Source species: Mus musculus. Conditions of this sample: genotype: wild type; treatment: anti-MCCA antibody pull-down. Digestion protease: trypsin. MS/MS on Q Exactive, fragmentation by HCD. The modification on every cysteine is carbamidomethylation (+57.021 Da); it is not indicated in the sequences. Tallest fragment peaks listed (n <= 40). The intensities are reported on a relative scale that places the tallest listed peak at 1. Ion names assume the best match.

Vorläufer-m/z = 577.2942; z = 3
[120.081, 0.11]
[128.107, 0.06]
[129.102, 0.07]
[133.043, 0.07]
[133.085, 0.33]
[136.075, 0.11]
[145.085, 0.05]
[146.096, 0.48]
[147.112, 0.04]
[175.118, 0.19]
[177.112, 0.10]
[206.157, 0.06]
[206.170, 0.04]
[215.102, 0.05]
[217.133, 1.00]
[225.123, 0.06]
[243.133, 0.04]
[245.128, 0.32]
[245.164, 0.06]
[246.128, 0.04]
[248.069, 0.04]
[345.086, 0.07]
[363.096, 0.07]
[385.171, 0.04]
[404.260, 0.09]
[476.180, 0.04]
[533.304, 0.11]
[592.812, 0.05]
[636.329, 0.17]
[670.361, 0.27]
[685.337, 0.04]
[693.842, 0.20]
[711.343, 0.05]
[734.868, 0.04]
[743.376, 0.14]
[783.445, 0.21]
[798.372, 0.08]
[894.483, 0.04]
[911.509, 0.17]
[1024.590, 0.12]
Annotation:
175.12 y1 +R
404.26 y3 +TK
533.30 y4 +E
670.36 y5 +H
783.45 y6 +L
911.51 y7 +Q
1024.59 y8 +L
592.81 y9 2+ +C
636.33 y10 2+ +S
693.84 y11 2+ +D
743.38 y12 2+ +V
245.13 b2 +(+26)-AF
894.48 y7-NH3
734.87 y12-NH3 2+
217.13 a2
215.10 int(VD)
248.07 int(SC)
345.09 int(DSC-H2O)
363.10 int(DSC)
476.18 int(DSCL)
120.08 imm(F)
133.04 imm(C(cam))
Proposed sequence: (+26)-AFVDSCLQLHETKR (prob. 80%)